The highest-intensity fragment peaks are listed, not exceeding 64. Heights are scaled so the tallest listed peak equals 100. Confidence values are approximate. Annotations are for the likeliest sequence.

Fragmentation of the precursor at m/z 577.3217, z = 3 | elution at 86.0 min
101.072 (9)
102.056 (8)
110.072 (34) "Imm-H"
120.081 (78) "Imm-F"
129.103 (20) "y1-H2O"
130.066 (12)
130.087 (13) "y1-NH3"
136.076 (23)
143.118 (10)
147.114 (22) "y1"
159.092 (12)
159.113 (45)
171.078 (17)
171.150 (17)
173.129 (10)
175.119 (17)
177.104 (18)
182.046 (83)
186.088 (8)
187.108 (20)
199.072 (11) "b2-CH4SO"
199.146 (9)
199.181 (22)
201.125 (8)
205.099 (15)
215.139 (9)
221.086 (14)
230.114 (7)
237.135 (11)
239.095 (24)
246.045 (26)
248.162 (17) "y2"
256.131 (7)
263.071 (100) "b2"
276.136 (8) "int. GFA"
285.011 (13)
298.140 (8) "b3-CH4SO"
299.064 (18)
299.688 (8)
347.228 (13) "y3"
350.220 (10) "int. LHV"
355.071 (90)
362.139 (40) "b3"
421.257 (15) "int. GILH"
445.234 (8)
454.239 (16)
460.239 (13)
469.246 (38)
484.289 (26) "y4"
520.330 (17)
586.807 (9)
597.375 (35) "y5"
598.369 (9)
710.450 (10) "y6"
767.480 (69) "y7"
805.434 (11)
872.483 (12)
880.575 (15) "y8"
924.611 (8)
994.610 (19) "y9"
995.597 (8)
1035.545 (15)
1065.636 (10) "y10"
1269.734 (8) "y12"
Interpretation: DM[Oxidation]VVGFANLGILHVTK
Probability: 0.99
PTMs: oxidation on M2
Molecular formula: C78H128N20O22S
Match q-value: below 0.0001
Species: Homo sapiens
Measured neutral mass: 1728.943 Da
Order not shown by the fragments: D1-M2, G5-F6

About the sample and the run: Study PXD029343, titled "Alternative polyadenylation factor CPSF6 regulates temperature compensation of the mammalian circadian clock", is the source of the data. This sample is of Homo sapiens origin. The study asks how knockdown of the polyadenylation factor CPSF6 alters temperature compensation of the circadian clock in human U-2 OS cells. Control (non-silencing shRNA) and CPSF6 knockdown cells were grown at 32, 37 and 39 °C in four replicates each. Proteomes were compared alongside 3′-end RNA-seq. The sample: strain: U-2 OS; material: cells. Proteins were digested with trypsin. The measurements used Q Exactive HF as the mass spectrometer and HCD for fragmentation.